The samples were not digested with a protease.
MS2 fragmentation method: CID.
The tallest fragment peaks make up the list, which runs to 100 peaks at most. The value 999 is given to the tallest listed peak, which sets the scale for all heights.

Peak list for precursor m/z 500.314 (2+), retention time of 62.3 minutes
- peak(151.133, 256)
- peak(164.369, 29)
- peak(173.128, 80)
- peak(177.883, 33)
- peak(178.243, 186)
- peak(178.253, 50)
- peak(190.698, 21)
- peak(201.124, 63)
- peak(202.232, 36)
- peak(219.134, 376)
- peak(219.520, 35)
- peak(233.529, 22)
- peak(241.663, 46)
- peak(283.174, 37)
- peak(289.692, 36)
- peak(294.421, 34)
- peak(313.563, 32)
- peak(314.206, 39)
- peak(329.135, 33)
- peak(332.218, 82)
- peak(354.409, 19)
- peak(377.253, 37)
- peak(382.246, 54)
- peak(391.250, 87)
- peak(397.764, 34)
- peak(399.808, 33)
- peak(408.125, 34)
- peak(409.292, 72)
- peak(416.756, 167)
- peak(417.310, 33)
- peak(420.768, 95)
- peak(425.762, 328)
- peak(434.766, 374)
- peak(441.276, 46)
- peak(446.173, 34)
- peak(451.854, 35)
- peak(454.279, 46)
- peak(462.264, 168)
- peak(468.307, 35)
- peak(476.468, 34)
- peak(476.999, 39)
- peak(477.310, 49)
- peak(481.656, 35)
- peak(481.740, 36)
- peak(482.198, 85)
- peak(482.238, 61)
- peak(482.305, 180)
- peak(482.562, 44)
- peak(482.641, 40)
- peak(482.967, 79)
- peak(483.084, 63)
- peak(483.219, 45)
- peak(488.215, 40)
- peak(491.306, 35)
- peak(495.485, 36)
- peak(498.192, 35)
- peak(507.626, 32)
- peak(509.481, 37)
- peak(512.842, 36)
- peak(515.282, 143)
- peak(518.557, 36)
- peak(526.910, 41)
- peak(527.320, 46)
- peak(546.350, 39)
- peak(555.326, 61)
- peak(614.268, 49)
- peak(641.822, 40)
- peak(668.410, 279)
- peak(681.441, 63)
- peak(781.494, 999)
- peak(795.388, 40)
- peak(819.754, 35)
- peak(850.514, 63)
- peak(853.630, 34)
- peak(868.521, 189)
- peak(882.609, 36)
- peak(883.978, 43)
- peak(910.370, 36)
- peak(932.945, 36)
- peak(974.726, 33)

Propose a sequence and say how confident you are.
SPRLTLLSL, high

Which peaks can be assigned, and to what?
[(781.49, "b7"), (219.13, "y2"), (434.77, "b8++"), (425.76, "b8-H2O++"), (668.41, "b6"), (868.52, "b8"), (391.25, "b7++"), (332.22, "y3"), (201.12, "y2-H2O"), (850.51, "b8-H2O"), (555.33, "b5"), (382.25, "b7-H2O++"), (454.28, "b4"), (314.21, "y3-H2O"), (546.35, "y5"), (491.31, "p-H2O++")]

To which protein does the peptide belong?
Antigen peptide transporter 2 (TAP2, Q03519), residues 289 to 297.